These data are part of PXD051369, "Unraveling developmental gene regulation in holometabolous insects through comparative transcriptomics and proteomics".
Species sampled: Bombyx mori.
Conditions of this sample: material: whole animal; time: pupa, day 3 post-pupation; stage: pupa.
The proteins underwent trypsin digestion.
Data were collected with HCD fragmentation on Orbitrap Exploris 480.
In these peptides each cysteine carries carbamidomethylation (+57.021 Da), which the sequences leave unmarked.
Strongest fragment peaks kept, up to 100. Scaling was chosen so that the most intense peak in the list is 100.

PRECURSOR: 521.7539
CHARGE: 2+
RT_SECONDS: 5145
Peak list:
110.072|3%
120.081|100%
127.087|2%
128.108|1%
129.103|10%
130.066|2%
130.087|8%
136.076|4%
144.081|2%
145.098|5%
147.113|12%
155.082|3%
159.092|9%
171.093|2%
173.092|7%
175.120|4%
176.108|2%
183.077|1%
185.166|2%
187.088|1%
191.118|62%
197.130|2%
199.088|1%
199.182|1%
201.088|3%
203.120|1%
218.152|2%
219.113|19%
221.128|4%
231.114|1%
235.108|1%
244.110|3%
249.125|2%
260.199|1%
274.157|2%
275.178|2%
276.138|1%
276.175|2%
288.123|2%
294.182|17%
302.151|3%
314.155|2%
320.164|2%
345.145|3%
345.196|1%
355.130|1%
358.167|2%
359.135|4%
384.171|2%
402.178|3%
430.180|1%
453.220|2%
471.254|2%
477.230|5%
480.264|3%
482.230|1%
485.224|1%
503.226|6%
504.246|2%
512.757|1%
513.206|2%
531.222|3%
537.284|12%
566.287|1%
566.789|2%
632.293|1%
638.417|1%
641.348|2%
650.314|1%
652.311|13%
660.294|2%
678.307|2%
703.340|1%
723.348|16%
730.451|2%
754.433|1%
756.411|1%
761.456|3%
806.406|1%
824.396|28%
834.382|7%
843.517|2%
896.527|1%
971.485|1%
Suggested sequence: AFTADGWFK
Confidence in the match: almost certain
Calculated monoisotopic mass: 1041.4920 Da; Precursor mass error: +1.2 ppm; Cleavages seen: 7 of 8; Observed mass: 1041.493 Da
Explained peaks: 147.113 [y1 +K] | 294.182 [y2 +F] | 480.264 [y3 +W] | 537.284 [y4 +G] | 652.311 [y5 +D] | 723.348 [y6 +A] | 824.396 [y7 +T] | 219.113 [b2 +AF] | 320.164 [b3 +T] | 129.103 [y1-H2O] | 130.087 [y1-NH3] | 477.230 [y8-H2O^2+] | 302.151 [b3-H2O] | 191.118 [a2] | 145.098 [int(TA-CO)] | 155.082 [int(TA-H2O)] | 173.092 [int(TA)] | 221.128 [int(FT-CO)] | 231.114 [int(FT-H2O)] | 244.110 [int(GW)] | 249.125 [int(FT)] | 359.135 [int(DGW)] | 120.081 [imm F] | 159.092 [imm W]